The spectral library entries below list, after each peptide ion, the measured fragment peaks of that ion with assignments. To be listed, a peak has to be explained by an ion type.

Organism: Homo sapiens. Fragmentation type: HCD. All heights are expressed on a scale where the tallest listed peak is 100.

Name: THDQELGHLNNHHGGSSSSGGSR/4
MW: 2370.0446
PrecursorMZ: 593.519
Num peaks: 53
158.09 6 y1-NH3
167.09 26 int(GH-CO)
175.12 16 y1
195.09 32 int(GH)
202.08 5 int(GGS)
211.12 9 a2
221.10 6 b2-H2O
239.11 57 b2
244.09 16 int(DQ)
253.09 8 int(HD)
308.17 5 int(LGH)
319.17 5 y3
336.13 5 b3-H2O
354.14 9 b3
373.14 16 int(DQE)
376.19 14 y4
459.71 9 b8^2+
463.23 16 y5
479.24 6 int(HLNN)
482.20 8 b4
488.21 47 y11^2+
510.20 5 int(HDQE)
530.91 13 b14^3+
549.92 12 b15^3+
550.26 20 y6
556.75 8 y12^2+
568.25 12 y22^4+
568.51 11 y22^4+ M+1
587.62 6 y18^3+
611.24 15 b5
630.29 9 b11^2+
637.29 13 y7
661.79 6 y14-H2O^2+
662.28 7 y14-NH3^2+
670.79 15 y14^2+
673.32 7 y20^3+
689.82 5 b12-H2O^2+
698.83 6 b12^2+
706.32 7 b6-H2O
711.65 16 y21^3+
718.83 7 y15-NH3^2+
724.32 14 b6
727.33 34 y15^2+
763.35 7 b7-H2O
781.34 36 b7
795.87 7 b14^2+
820.37 8 y10-H2O
824.38 16 b15^2+
838.36 100 y10
880.92 6 y18^2+
918.42 6 b8
945.45 5 y19^2+
975.44 19 y11
Match confidence: almost certain, 99%

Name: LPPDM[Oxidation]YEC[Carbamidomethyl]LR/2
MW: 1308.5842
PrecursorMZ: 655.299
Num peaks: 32
136.08 2 Y immonium
158.09 2 y1-NH3
175.12 11 y1
183.15 24 a2
185.09 3 int(PD-CO)
195.11 1 int(PP)
211.14 10 b2
213.09 5 int(PD)
288.20 1 y2
310.14 3 int(PPD)
360.12 2 int(PDM[Oxidation])
423.23 3 b4
448.23 5 y3
457.18 2 int(PPDM[Oxidation])
518.23 18 y8-CH4SO^2+
541.23 3 y8-H2O^2+
550.23 30 y8^2+
566.76 66 y9-CH4SO^2+
577.28 6 y4
589.75 6 y9-H2O^2+
598.76 100 y9^2+
740.34 9 y5
749.28 3 int(PPDM[Oxidation]YE)
823.38 14 y6-CH4SO
887.38 9 y6
938.40 13 y7-CH4SO
1002.40 10 y7
1022.39 1 b8
1035.46 88 y8-CH4SO
1081.43 2 y8-H2O
1099.45 56 y8
1132.51 4 y9-CH4SO
Match confidence: almost certain, 99%

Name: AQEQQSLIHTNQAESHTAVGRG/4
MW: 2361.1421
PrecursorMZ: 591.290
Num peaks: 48
101.07 44 Q immonium
102.06 35 E immonium
110.07 98 H immonium
155.08 18 int(TA-H2O)
172.11 10 a2
173.09 6 int(TA)
173.13 12 int(SL-CO)
183.08 100 b2-NH3
198.09 13 int(QS-H2O)
200.10 92 b2
201.12 9 int(SL)
216.10 14 int(QS)
230.11 11 int(QE-CO)
232.14 24 y2
239.12 32 int(HT)
240.10 55 int(QE-H2O)
251.15 16 int(IH)
257.13 10 int(QQ)
258.11 31 int(QE)
329.15 19 b3
329.18 10 int(QSL)
349.19 18 y7^2+
383.70 12 y8-H2O^2+
392.71 31 y8^2+
455.19 11 int(ESHT)
488.91 21 y14^3+
548.27 10 y11-NH3^2+
548.76 11 y11-NH3^2+ M+1
593.30 18 y17^3+
613.80 12 y12^2+
655.32 10 y13-H2O^2+
655.82 13 y13-NH3^2+
664.33 47 y13^2+
697.38 25 y7
723.85 48 y14-H2O^2+
732.86 67 y14^2+
766.39 10 y8-H2O
780.39 14 y15-H2O^2+
784.41 44 y8
789.39 21 y15^2+
880.95 13 y17-NH3^2+
889.45 16 y17^2+
913.45 37 y9
944.97 11 y18-NH3^2+
984.49 26 y10
1112.56 10 y11
1226.60 22 y12
1327.64 20 y13
Match confidence: highly likely, 90%

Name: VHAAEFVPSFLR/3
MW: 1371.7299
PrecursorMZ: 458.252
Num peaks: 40
110.07 6 H immonium
120.08 18 F immonium
157.10 4 int(PS-CO)
158.09 1 y1-NH3
167.08 2 int(PS-H2O)
175.12 11 y1
181.11 1 int(HA-CO)
185.09 4 int(PS)
209.10 6 int(HA)
209.14 2 a2
235.11 2 int(SF)
237.14 15 b2
271.18 3 y2-NH3
272.13 2 int(AAE)
280.14 2 int(HAA)
288.20 2 y2
308.17 13 b3
310.18 31 y5^2+
314.15 4 int(PSF-H2O)
332.16 4 int(PSF)
348.16 1 int(AEF)
379.21 5 b4
409.18 5 int(HAAE)
418.25 1 y3-NH3
419.19 1 int(AAEF)
435.27 11 y3
445.25 2 int(PSFL)
480.25 3 a5
504.29 1 y4-H2O
505.28 2 y4-NH3
508.25 26 b5
522.31 35 y4
601.35 10 y5-H2O
602.34 8 y5-NH3
619.36 100 y5
627.33 12 a6
637.31 3 b6-H2O
655.32 46 b6
726.39 1 a7
754.39 3 b7
Match confidence: almost certain, 99%